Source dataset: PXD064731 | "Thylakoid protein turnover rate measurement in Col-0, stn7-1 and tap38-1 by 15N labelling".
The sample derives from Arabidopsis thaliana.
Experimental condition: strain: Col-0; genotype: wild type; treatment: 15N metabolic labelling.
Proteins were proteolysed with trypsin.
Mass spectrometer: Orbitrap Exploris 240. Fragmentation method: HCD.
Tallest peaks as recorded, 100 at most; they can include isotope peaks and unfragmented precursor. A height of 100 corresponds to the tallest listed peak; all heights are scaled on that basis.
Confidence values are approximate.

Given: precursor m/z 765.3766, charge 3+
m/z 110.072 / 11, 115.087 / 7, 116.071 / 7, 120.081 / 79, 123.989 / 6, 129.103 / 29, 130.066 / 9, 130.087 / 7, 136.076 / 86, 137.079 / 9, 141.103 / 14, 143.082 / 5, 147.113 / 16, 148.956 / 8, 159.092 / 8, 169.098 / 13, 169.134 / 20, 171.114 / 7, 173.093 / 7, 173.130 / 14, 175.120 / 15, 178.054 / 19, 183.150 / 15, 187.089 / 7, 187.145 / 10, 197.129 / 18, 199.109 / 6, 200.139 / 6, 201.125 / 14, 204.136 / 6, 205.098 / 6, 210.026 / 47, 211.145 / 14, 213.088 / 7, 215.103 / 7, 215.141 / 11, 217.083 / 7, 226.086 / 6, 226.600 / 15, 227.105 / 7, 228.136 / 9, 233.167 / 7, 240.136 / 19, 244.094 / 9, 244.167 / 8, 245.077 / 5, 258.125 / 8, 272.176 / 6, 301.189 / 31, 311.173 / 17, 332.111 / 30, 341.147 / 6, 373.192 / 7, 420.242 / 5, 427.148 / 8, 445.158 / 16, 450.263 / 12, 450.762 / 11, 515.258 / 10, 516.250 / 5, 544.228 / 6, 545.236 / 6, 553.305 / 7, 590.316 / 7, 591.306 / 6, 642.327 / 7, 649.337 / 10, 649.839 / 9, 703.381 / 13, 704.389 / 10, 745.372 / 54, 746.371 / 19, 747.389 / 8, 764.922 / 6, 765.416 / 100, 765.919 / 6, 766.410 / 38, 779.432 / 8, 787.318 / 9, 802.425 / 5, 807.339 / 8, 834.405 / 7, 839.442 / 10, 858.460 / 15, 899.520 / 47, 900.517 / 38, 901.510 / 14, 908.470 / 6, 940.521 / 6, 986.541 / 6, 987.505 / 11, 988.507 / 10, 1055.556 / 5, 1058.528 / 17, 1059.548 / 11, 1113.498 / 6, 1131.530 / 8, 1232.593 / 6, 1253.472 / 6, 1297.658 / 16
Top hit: (ac)-ATDDVNEPLPAAAELPATEAEK
Confidence in the match: near certain
Not ruled out: none in contention
Mods: acetylation on the N-terminus; Calculated mass: 2293.0962 Da; Error: +5.1 ppm; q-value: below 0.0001; From protein: Eukaryotic translation initiation factor isoform 4E (EIF(ISO)4E, O04663); Taxon: Arabidopsis thaliana; Observed mass: 2293.108 Da; Stretches of unproven order: A1-T2, N6-E7, P8-L9, P10-A12, P16-E21
Peak labels:
- y1-H2O, 129.103
- y2-NH3²⁺, 130.066
- y1-NH3, 130.087
- y1, 147.113
- b2, 215.103
- y7²⁺, 373.192
- b4-H2O, 427.148
- b4, 445.158
- b5, 544.228
- y13²⁺, 649.337
- y13²⁺ M+1, 649.839
- y7, 745.372
- y7 M+1, 746.371
- b7, 787.318
- y8, 858.460
- y9, 987.505
- y9 M+1, 988.507
- y10, 1058.528
- y13, 1297.658